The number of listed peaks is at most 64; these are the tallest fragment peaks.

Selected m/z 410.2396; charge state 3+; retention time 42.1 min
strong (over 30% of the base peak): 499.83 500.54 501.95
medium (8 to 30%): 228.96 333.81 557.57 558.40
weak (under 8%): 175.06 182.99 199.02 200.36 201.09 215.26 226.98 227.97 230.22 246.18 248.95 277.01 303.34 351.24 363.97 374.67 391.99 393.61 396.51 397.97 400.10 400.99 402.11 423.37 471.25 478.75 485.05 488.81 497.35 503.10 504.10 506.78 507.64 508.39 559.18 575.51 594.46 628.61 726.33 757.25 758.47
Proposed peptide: LTLAGLGTQQAR 0.45 / DLIEEVRKAR 0.05
More than one sequence is compatible with the scan.
What each peak is under the best match: y2 at 246.18 | y4 at 501.95 | y11 2+ at 558.40 | b5 2+ or y2-NH3 at 228.96 | y4 isotope at 503.10

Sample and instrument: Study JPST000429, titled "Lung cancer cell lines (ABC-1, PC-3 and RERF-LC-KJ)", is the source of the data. Biological source: Homo sapiens. Sample details: strain: ABC-1; material: cells; health: lung adenocarcinoma. The sample was digested using trypsin. Which instrument and fragmentation? LTQ Orbitrap and CID. Fragment masses are of low resolution, good to about 0.5 m/z.